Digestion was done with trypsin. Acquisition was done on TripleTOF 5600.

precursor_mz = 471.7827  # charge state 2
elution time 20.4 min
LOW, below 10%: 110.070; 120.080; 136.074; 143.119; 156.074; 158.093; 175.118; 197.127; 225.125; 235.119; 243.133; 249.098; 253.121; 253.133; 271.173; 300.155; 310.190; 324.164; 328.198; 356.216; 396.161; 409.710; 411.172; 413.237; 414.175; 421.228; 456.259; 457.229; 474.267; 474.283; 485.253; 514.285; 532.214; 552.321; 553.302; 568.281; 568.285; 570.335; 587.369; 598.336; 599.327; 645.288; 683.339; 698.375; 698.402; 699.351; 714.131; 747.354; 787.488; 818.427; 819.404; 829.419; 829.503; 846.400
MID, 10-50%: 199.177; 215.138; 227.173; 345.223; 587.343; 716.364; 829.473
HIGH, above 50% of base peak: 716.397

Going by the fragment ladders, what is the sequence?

Precursor m/z 471.7827 at 2+ works out to 941.551 Da neutral mass.

In the y series, reading runs from the C-terminus and begins at water plus a proton (19.018):
y1 175.118: +156.100 = R
y3 345.223: +170.105 = tentatively A + V, or G + L/I, order unknown
y4 474.267: +129.044 = E
y5 587.343: +113.076 = L/I
y6 716.397: +129.054 = E
y7 829.473: +113.076 = L/I
What is left from the last y ion to MH+: 113.09 = L/I

From a start of one proton (1.007), the b ions read from the N-terminal end:
b2 227.173: +226.166 = possibly L/I + L/I
b3 356.216: +129.043 = E
b5 598.336: +242.120 = tentatively E + L/I, or K + N, or N + Q, order unknown
Spacing between the final b ion and MH+ minus water: 326.21 = a gap of unknown composition

Result: LLELE{170.105}R, incomplete where a mass is shown. Read L as L or I.

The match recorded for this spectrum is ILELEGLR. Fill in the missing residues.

GL accounts for the 170.105 gap (calc. 170.106).
Its calculated mass is 941.555 Da, and the precursor gives 941.551.

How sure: 99%
Peak labels:
- 158.093: y1-NH3
- 175.118: y1
- 199.177: a2
- 215.138: internal LE-CO
- 225.125: internal LE-H2O
- 227.173: b2
- 243.133: internal LE
- 271.173: y2-NH3
- 300.155: internal LEG
- 328.198: y3-NH3
- 345.223: y3
- 356.216: b3
- 413.237: internal LEGL
- 456.259: y4-H2O
- 457.229: y4-NH3
- 474.267: y4
- 485.253: internal LELE
- 570.335: y5-NH3
- 587.343: y5
- 598.336: b5
- 698.375: y6-H2O
- 699.351: y6-NH3
- 716.397: y6
- 829.473: y7